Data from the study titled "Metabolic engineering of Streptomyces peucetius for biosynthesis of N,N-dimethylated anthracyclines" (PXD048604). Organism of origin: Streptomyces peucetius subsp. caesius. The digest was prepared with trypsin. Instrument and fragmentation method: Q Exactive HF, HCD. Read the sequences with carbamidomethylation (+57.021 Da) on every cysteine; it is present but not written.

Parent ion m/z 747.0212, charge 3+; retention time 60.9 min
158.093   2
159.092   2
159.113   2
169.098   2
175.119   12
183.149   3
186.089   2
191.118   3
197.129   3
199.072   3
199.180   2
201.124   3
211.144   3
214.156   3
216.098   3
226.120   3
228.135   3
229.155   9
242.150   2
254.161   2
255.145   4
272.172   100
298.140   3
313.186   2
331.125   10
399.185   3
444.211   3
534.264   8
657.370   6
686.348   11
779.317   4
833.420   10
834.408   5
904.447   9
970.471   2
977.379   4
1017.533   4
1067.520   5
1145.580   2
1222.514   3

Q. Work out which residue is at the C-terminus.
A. It is arginine (R).

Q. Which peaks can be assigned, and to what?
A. y1 at 175.119; y2 at 272.172; y6 at 686.348; y7 at 833.420; y8 at 904.447; y9 at 1017.533; y10 at 1145.580; b2 at 216.098; b3 at 331.125; b4 at 444.211; b7 at 779.317; b11 at 1222.514; y1-NH3 at 158.093; y2-H2O at 254.161; y2-NH3 at 255.145; b2-NH3 at 199.072; b9-H2O at 977.379; internal QI-CO at 214.156; internal VQ at 228.135; internal QI at 242.150; internal QIA at 313.186

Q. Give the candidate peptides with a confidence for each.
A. TNDIDGYESVQIAFGEIDPR (almost certain, 99%)

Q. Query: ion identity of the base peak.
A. The ion observed at m/z 272.172 is y2. It represents the last 2 residues (PR), charge 1+.

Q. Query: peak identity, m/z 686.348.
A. m/z 686.348 is assigned as y6, that is, the last 6 residues (GEIDPR), charge 1+.

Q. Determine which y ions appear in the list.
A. y1, y2, y6, y7, y8, y9 and y10.